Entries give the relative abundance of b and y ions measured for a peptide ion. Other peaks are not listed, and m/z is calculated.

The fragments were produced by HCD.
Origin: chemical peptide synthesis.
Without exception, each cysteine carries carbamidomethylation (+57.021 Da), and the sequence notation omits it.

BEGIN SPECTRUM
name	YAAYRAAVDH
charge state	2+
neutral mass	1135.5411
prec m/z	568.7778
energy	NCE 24
[156.08, 100] y1+
[235.11, 21] b2+
[271.10, 47] y2+
[306.14, 7] b3+
[370.17, 9] y3+
[416.21, 3] y7++
[441.21, 4] y4+
[451.73, 18] y8++
[487.25, 16] y9++
[491.24, 3] b9++
[512.25, 5] y5+
[625.31, 4] b5+
[668.35, 4] y6+
[696.35, 2] b6+
[767.38, 8] b7+
[831.41, 6] y7+
[866.45, 28] b8+
[902.45, 14] y8+
[973.48, 4] y9+
[981.48, 71] b9+
END SPECTRUM

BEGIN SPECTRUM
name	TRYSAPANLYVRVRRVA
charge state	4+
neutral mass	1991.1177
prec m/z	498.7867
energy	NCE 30
[338.67, 23] b6++
[415.92, 8] y10+++
[471.95, 85] y12+++
[508.25, 23] b4+
[509.82, 46] y8++
[566.36, 31] y9++
[579.00, 15] y15+++
[579.29, 100] b5+
[623.38, 69] y10++
[658.90, 38] y11++
[707.43, 38] y12++
[747.38, 15] b7+
[861.42, 8] b8+
END SPECTRUM

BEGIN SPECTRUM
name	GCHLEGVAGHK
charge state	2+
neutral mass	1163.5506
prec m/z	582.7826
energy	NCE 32
[147.11, 12] y1+
[284.17, 15] y2+
[341.19, 13] y3+
[355.12, 64] b3+
[412.23, 24] y4+
[468.20, 35] b4+
[474.26, 100] y9++
[509.73, 18] b10++
[554.27, 16] y10++
[568.32, 34] y6+
[597.24, 24] b5+
[697.36, 54] y7+
[753.33, 10] b7+
[810.45, 76] y8+
[824.37, 9] b8+
[881.39, 17] b9+
[947.51, 26] y9+
END SPECTRUM

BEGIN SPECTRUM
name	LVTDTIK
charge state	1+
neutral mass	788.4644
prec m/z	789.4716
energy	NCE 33
[147.11, 37] y1+
[213.16, 45] b2+
[260.20, 34] y2+
[314.21, 21] b3+
[361.24, 67] y3+
[429.23, 28] b4+
[476.27, 39] y4+
[530.28, 74] b5+
[577.32, 100] y5+
[643.37, 8] b6+
[676.39, 16] y6+
END SPECTRUM

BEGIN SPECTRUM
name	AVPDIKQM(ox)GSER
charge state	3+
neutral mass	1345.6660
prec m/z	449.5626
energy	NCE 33
[171.11, 31] b2+
[175.12, 20] y1+
[304.16, 4] y2+
[362.16, 4] y6++
[391.19, 7] y3+
[426.21, 73] y7++
[448.22, 41] y4+
[482.75, 92] y8++
[540.26, 100] y9++
[588.79, 66] y10++
[595.25, 30] y5+
[723.31, 61] y6+
[851.40, 25] y7+
[964.49, 4] y8+
[1079.52, 6] y9+
END SPECTRUM

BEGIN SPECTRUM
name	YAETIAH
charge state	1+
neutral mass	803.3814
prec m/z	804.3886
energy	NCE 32
[156.08, 76] y1+
[227.11, 100] y2+
[235.11, 27] b2+
[340.20, 17] y3+
[364.15, 25] b3+
[441.25, 15] y4+
[465.20, 40] b4+
[570.29, 9] y5+
[649.32, 7] b6+
END SPECTRUM

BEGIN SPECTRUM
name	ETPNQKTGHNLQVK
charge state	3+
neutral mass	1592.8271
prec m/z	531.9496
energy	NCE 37
[147.11, 73] y1+
[231.10, 30] b2+
[246.18, 53] y2+
[369.72, 22] y6++
[374.24, 29] y3+
[448.75, 16] y8++
[487.32, 27] y4+
[512.80, 39] y9++
[576.83, 29] y10++
[601.37, 58] y5+
[633.85, 97] y11++
[682.38, 100] y12++
[738.43, 19] y6+
[795.45, 51] y7+
[896.49, 88] y8+
[1024.59, 26] y9+
[1152.65, 6] y10+
END SPECTRUM

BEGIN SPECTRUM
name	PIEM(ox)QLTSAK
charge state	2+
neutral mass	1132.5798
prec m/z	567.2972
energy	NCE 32
[147.11, 27] y1+
[211.14, 61] b2+
[218.15, 19] y2+
[305.18, 25] y3+
[340.19, 23] b3+
[397.71, 3] y7++
[406.23, 30] y4+
[487.22, 8] b4+
[518.77, 5] y9++
[519.31, 15] y5+
[615.28, 12] b5+
[647.37, 17] y6+
[728.36, 9] b6+
[794.41, 25] y7+
[829.41, 3] b7+
[916.44, 3] b8+
[923.45, 100] y8+
[987.48, 2] b9+
[1036.53, 31] y9+
END SPECTRUM

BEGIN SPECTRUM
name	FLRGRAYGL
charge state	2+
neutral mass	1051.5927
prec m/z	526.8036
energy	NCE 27
[132.10, 35] y1+
[189.12, 89] y2+
[261.16, 36] b2+
[315.70, 44] b5++
[351.21, 28] b6++
[352.19, 19] y3+
[396.73, 28] y7++
[417.26, 42] b3+
[423.22, 11] y4+
[432.75, 25] b7++
[453.27, 21] y8++
[461.26, 51] b8++
[636.35, 100] y6+
END SPECTRUM